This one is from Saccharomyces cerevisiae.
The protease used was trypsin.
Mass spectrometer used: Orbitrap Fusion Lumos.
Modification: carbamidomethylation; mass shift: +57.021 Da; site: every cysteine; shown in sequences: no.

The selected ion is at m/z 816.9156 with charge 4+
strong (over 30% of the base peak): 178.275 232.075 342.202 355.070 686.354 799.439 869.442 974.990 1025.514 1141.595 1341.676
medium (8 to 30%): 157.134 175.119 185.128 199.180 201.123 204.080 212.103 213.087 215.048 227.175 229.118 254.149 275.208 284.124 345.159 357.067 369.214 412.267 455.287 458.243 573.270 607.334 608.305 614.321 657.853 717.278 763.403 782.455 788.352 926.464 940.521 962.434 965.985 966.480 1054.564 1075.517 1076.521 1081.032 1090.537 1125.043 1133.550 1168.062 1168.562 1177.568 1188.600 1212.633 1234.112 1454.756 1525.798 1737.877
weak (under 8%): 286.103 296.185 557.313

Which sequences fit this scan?
1. ACILDILLSSETPNPDAIEASNGTIQEHKK, probability 99%

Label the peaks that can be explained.
mz,ion
275.208,y2 +KK
412.267,y3 +H
782.455,y6 +IQE
940.521,y8 +GT
1054.564,y9 +N
1141.595,y10 +S
1212.633,y11 +A
1341.676,y12 +E
1454.756,y13 +I
1525.798,y14 +A
763.403,y14++
1737.877,y16 +PD
869.442,y16++
926.464,y17++ +N
974.990,y18++ +P
1025.514,y19++ +T
1133.550,y21++ +SE
232.075,b2 +AC
345.159,b3 +I
458.243,b4 +L
573.270,b5 +D
686.354,b6 +I
799.439,b7 +L
965.985,y18-H2O++
966.480,y18-NH3++
1081.032,y20-H2O++
1125.043,y21-NH3++
1168.062,y22-H2O++
1168.562,y22-NH3++
204.080,a2
157.134,AI-CO internal
185.128,AI internal
199.180,IL-CO internal
201.123,LS internal
212.103,PN internal
213.087,PD internal
227.175,IL internal
229.118,LD internal
284.124,PDA internal
342.202,ILD internal
455.287,ILDI internal
608.305,PNPDAI internal